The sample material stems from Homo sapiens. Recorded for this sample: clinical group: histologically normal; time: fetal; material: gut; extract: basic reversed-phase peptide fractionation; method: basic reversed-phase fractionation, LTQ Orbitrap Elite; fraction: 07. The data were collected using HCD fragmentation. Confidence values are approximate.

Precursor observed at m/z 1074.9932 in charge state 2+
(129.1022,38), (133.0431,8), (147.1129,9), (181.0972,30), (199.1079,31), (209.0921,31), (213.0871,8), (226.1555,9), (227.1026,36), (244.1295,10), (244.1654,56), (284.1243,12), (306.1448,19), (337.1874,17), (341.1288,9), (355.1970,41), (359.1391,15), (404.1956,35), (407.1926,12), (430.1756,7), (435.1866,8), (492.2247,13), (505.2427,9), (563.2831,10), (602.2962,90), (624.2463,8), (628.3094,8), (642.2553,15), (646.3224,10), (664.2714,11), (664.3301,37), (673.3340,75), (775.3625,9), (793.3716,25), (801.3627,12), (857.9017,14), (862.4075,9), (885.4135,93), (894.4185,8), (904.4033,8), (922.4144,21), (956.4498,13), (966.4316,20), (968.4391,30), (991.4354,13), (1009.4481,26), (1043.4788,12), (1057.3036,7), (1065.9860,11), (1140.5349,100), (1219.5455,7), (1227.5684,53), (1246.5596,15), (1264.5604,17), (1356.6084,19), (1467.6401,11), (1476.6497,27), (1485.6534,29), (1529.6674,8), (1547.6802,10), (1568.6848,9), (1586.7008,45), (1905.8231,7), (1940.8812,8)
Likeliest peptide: [Gln->pyro-Glu]-QPPEKTEESPSAPDAPTC[Carbamidomethyl]PK
Match probability: 0.99
Competing matches: none
Mods: cyclisation to pyroglutamate on the N-terminus and carbamidomethylation on C18 | Monoisotopic mass: 2147.9681 Da | Intensity explained: 91% | From protein: Procollagen C-endopeptidase enhancer 1 (PCOLCE, Q15113) | Residues: 301-320 | Protein's organism: Homo sapiens | Residues whose order the peaks leave open: Q1-P2, P13-D14
Labelled peaks: y1-H2O at 129.1022, C(cam) immonium at 133.0431, y1 at 147.1129, a2 at 181.0972, internal PT at 199.1079, b2 at 209.0921, internal PD at 213.0871, y2-H2O at 226.1555, internal PE at 227.1026, y2 at 244.1654, internal APD at 284.1243, b3 at 306.1448, internal PEK-H2O at 337.1874, internal PTC[Carbamidomethyl]-H2O at 341.1288, internal PEK at 355.1970, internal PTC[Carbamidomethyl] at 359.1391, y3 at 404.1956, a4 at 407.1926, internal APTC[Carbamidomethyl] at 430.1756, b4 at 435.1866, y4 at 505.2427, b5 at 563.2831, y5 at 602.2962, internal PDAPTC[Carbamidomethyl] at 642.2553, b6-H2O at 646.3224, b6 at 664.3301, y6 at 673.3340, b7-H2O at 775.3625, b7 at 793.3716, y16 2+ at 857.9017, y8 at 885.4135, a8 at 894.4185, b8-H2O at 904.4033, b8 at 922.4144, y9 at 956.4498, b9-H2O at 991.4354, b9 at 1009.4481, y10 at 1043.4788, p-H2O 2+ at 1065.9860, y11 at 1140.5349, y12 at 1227.5684, b12-H2O at 1246.5596, b12 at 1264.5604, y13 at 1356.6084, y14-H2O at 1467.6401, b14 at 1476.6497, y14 at 1485.6534, b15-H2O at 1529.6674, b15 at 1547.6802, y15-H2O at 1568.6848, y15 at 1586.7008, b18 at 1905.8231, y18 at 1940.8812